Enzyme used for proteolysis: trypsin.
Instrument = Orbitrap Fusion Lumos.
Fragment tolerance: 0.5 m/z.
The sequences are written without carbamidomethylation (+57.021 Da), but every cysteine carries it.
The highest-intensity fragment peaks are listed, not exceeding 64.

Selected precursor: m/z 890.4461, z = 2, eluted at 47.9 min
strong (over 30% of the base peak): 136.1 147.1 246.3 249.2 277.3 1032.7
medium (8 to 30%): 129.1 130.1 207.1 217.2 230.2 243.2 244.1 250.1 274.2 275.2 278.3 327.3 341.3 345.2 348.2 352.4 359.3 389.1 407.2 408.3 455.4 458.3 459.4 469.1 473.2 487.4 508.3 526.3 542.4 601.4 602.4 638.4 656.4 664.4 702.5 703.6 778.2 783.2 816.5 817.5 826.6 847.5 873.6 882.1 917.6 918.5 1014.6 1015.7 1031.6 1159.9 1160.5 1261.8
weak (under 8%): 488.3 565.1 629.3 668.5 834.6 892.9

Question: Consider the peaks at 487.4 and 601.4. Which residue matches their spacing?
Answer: The distance between the peaks is 114.0, which fits the residue mass of asparagine (N), 114.0.

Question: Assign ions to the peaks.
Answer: 147.1 -> y1 | 246.3 -> y2 | 359.3 -> y3 | 487.4 -> y4 | 601.4 -> y5 | 702.5 -> y6 | 816.5 -> y7 | 917.6 -> y8 | 1031.6 -> y9 | 277.3 -> b2 | 348.2 -> b3 | 129.1 -> y1-H2O | 130.1 -> y1-NH3 | 341.3 -> y3-H2O | 1014.6 -> y9-NH3 | 249.2 -> a2 | 136.1 -> Imm-Y | 703.6 -> y6 isotope | 1015.7 -> y9-NH3 isotope

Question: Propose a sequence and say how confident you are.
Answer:
1) LYAGDTQNTNTNQLVK | 99%

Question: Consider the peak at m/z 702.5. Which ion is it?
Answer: m/z 702.5 is due to y6, that is, the last 6 residues (TNQLVK), charge 1+.

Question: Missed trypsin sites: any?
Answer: None.

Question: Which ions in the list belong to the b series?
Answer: b2 and b3.